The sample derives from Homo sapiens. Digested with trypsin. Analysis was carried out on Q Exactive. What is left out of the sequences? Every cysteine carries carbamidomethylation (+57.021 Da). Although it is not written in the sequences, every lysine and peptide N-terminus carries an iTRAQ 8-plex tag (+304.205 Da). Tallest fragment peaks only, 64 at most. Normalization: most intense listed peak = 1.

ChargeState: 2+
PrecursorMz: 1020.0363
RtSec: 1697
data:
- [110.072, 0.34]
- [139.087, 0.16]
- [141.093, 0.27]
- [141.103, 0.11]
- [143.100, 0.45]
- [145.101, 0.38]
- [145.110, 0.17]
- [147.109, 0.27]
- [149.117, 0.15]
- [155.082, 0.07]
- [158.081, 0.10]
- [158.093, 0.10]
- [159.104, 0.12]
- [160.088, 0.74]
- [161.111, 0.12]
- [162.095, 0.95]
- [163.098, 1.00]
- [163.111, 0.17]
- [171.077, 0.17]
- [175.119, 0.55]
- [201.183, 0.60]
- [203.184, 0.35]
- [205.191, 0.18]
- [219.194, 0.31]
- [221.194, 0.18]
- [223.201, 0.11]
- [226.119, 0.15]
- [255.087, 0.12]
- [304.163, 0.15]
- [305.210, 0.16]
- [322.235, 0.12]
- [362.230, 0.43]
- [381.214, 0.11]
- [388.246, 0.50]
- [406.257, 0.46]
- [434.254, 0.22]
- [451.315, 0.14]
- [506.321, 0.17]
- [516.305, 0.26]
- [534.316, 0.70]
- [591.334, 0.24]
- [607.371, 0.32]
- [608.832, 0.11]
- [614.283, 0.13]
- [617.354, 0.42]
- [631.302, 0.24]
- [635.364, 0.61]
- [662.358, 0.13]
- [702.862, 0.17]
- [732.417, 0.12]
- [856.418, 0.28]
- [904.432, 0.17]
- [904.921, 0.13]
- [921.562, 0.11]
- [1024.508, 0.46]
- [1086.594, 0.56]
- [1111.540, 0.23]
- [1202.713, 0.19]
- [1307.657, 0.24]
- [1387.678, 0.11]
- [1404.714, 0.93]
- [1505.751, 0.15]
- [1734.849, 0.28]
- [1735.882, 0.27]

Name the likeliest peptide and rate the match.
TQTPPVSPAPQPTEER [99%]

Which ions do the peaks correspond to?
158.093 y1-NH3, 175.119 y1, 304.163 y2, 305.210 whole tag, 381.214 int(PPVS), 406.257 b1, 506.321 a2, 516.305 b2-H2O, 534.316 b2, 607.371 a3, 614.283 y5-NH3, 617.354 b3-H2O, 631.302 y5, 635.364 b3, 702.862 y13^2, 732.417 b4, 856.418 y7, 1024.508 y9, 1111.540 y10, 1307.657 y12, 1387.678 y13-NH3, 1404.714 y13, 1505.751 y14

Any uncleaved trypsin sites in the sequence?
No site was missed.

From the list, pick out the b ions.
b1, b2, b3 and b4.